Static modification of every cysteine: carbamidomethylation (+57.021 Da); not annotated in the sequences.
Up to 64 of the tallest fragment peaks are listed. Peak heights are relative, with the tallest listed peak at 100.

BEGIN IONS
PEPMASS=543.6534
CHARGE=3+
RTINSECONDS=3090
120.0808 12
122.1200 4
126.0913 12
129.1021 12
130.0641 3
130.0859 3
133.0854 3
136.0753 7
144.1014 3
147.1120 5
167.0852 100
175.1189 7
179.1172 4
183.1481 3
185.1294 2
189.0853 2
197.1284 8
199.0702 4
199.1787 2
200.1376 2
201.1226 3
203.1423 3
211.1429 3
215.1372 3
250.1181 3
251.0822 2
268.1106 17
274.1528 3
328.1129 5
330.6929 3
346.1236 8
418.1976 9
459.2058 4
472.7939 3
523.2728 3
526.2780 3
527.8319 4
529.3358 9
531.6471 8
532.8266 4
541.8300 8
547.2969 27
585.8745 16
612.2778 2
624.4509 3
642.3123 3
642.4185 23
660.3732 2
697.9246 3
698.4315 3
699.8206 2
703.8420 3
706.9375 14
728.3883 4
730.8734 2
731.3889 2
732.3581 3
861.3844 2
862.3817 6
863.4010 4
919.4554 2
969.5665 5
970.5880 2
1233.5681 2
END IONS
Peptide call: [Formyl]-STELLIRKLPFQR (85%)
Mods: formylation on the N-terminus; Theoretical neutral mass: 1627.9410 Da; Share of listed intensity explained: 37%; Bond coverage: 8 of 12; Order taken from the database: S1-T2, R7-K8, P10-Q12
Explained peaks:
ion	m/z
y1	175.1189
y4	547.2969
y4++	274.1528
y5	660.3732
y5++	330.6929
y7++	472.7939
y8++	529.3358
y9++	585.8745
y10++	642.4185
y11++	706.9375
b3	346.1236
b4	459.2058
b8	969.5665
b9++	541.8300
y11-H2O++	697.9246
y11-NH3++	698.4315
b2-H2O	199.0702
b3-H2O	328.1129
b9-H2O++	532.8266
a2	189.0853
imm. F	120.0808

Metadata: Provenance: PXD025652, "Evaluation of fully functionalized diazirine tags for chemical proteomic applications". Sample source (organism): Homo sapiens. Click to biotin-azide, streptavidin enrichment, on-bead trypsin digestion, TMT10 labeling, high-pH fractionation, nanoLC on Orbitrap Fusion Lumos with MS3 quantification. Digestion was done with trypsin. These are HCD spectra acquired on Orbitrap Fusion Lumos.